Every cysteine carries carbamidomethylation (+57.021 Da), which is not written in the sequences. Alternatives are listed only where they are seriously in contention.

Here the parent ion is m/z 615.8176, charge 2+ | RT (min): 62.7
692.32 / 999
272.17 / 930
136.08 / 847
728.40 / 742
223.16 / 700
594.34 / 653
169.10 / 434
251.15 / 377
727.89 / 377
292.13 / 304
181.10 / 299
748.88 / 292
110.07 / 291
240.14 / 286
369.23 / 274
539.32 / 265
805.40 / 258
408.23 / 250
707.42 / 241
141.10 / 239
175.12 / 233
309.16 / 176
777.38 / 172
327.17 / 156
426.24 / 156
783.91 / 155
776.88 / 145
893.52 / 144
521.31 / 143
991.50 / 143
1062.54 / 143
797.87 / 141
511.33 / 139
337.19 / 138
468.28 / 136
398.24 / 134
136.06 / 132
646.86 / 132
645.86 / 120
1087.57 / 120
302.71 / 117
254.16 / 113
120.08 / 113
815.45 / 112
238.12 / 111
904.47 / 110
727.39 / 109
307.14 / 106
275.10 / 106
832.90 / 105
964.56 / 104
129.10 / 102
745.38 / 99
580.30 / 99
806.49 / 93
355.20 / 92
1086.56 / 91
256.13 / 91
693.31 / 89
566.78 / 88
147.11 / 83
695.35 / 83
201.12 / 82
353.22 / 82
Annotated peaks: a2 at 141.10, b2 at 169.10, y1 at 175.12, internal PAS-H2O at 238.12, b3 at 240.14, y2-H2O at 254.16, internal PAS at 256.13, y2 at 272.17, b4-H2O at 309.16, b4 at 327.17, internal LPAA at 353.22, internal PASV at 355.20, a5 at 398.24, b5-H2O at 408.23, b5 at 426.24, internal PASVL at 468.28, a6 at 511.33, b6-H2O at 521.31, b6 at 539.32, y11²⁺ at 580.30, y6-H3PO4 at 594.34, y6 at 692.32, y7 at 805.40, y8-H3PO4 at 806.49, y9-H3PO4 at 893.52, y8 at 904.47, y10-H3PO4 at 964.56, y9 at 991.50, y10 at 1062.54
Assignment: APASVLPAAT[Phospho]PR (confidence 99%)
Modifications: phosphorylation on T10
Chemical formula: C51H88N15O18P
Calculated monoisotopic mass: 1229.6169 Da
Mass error: +3.0 ppm
Cleavages seen: 8 of 11
From protein: cAMP-dependent protein kinase type II-alpha regulatory subunit (PRKAR2A, P13861)
Precursor neutral mass: 1229.621 Da
Residues the ladder does not order: P7-T10

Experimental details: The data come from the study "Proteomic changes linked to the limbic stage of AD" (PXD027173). Origin (species): Homo sapiens. Conditions of this sample: material: brain tissue, perirhinal cortex; clinical group: Alzheimer's disease (Braak stage III-IV); extract: Fe(III)-IMAC phosphopeptide enrichment. The proteins had been digested by trypsin. Instrument: Q Exactive HF, HCD.